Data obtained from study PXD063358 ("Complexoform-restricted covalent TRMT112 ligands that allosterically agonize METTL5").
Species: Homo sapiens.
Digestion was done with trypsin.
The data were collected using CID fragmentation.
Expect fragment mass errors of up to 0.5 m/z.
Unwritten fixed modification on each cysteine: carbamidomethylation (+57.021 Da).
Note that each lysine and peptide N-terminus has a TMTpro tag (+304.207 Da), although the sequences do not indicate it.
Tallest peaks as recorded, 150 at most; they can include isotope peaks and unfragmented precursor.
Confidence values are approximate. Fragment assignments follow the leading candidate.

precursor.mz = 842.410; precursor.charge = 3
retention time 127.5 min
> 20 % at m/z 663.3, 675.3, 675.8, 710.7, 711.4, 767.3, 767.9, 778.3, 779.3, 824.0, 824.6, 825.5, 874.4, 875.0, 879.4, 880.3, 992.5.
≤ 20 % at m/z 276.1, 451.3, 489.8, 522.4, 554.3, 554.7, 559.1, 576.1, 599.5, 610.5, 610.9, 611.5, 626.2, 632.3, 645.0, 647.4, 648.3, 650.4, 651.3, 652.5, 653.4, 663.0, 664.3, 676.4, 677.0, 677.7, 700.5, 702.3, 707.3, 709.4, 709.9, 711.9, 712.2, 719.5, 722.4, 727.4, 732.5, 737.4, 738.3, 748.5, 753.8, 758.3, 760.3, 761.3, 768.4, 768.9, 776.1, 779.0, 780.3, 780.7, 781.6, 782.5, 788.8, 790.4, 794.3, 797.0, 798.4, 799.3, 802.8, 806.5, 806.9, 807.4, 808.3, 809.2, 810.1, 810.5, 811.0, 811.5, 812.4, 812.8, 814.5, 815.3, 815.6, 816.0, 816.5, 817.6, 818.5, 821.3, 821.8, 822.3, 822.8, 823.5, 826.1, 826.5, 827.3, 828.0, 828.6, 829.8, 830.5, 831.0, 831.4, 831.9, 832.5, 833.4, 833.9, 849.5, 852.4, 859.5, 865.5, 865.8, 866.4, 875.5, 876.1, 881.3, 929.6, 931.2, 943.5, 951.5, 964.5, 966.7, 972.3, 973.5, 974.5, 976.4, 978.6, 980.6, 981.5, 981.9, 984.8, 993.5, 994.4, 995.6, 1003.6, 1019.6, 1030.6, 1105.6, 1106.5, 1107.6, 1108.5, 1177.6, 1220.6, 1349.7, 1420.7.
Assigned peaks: 451.3 y3 | 610.9 b8²⁺ | 647.4 b3 | 663.3 y5 | 664.3 y5 iso1 | 675.3 b9²⁺ | 710.7 b10²⁺ | 748.5 b4 | 767.3 b11²⁺ | 778.3 y6 | 824.0 b12²⁺ | 849.5 b5 | 874.4 b13²⁺ | 879.4 y7 | 880.3 y7 iso1 | 978.6 b6 | 992.5 y8 | 993.5 y8 iso1 | 1105.6 y9 | 1106.5 y9 iso1 | 1107.6 b7 | 1220.6 b8 | 1349.7 b9 | 1420.7 b10
Possible sequences: {"EVNTTEELEALITDPDEM(+15.99)R": 0.99}
Theoretical neutral mass: 2524.2175 Da
Matched intensity: 43%
Cleavages seen: 13 of 18
Source protein: Protein fem-1 homolog A (FEM1A, Q9BSK4)
Residues whose order the peaks leave open: E1-N3, P15-D16, E17-R19